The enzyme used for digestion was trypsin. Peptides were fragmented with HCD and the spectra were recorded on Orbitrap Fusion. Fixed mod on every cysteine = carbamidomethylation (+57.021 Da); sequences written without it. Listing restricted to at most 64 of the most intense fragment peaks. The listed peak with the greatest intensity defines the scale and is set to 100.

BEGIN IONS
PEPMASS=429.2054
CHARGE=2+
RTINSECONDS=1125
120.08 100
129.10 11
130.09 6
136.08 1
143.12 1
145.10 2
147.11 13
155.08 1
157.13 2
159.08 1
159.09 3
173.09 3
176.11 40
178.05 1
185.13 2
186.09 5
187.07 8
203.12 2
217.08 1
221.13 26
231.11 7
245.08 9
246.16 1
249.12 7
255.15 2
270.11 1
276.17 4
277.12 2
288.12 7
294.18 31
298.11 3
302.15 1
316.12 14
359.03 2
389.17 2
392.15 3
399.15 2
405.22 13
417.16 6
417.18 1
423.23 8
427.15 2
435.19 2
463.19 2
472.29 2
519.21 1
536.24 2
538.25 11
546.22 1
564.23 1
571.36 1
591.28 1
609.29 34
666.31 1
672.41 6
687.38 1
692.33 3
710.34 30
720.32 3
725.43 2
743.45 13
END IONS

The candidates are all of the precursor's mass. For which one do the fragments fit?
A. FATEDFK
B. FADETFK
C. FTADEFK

C, namely FTADEFK.

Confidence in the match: 99%
Fragment annotation: 120.08: imm F; 129.10: y(1)-H2O; 130.09: y(1)-NH3; 145.10: int(TA-CO); 147.11: y(1); 155.08: int(TA-H2O); 159.08: int(AD-CO); 173.09: int(TA); 187.07: int(AD); 217.08: int(DE-CO); 221.13: a(2); 231.11: b(2)-H2O; 245.08: int(DE); 249.12: b(2); 270.11: int(TAD-H2O); 276.17: y(2)-H2O; 277.12: int(EF); 288.12: int(TAD); 294.18: y(2); 298.11: int(ADE-H2O); 302.15: b(3)-H2O; 316.12: int(ADE); 392.15: int(DEF); 405.22: y(3)-H2O; 417.16: int(TADE); 417.18: b(4)-H2O; 423.23: y(3); 435.19: b(4); 463.19: int(ADEF); 536.24: a(5); 538.25: y(4); 546.22: b(5)-H2O; 564.23: b(5); 591.28: y(5)-H2O; 609.29: y(5); 692.33: y(6)-H2O; 710.34: y(6)